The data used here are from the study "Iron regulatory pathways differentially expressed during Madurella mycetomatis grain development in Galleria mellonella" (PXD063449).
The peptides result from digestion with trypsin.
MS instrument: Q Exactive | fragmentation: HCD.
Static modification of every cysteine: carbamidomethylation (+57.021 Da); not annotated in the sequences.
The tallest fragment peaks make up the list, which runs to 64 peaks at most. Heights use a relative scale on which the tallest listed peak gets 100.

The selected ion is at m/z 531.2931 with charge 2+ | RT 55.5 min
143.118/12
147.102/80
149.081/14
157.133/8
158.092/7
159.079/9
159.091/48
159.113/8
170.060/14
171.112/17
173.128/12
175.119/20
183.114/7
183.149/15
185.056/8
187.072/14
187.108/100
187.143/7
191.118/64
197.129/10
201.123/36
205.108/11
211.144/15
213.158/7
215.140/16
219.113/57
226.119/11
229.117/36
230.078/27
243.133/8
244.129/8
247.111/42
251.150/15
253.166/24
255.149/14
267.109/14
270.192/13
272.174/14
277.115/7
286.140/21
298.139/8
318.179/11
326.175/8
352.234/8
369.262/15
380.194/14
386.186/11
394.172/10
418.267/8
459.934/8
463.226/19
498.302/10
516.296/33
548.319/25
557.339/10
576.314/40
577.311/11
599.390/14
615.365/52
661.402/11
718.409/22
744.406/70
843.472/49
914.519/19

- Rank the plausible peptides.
  FAVEVLRPM
Certainty: 99%

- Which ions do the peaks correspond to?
  191.12 -> a2, 219.11 -> b2, 247.11 -> y2, 318.18 -> b3, 369.26 -> internal-VLR, 386.19 -> y3-NH3, 498.30 -> internal-EVLR, 516.30 -> y4, 615.37 -> y5, 744.41 -> y6, 843.47 -> y7, 914.52 -> y8

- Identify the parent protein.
  Pentafunctional AROM polypeptide (MMYC01_210504, A0A175VQK6), residues 677 to 685.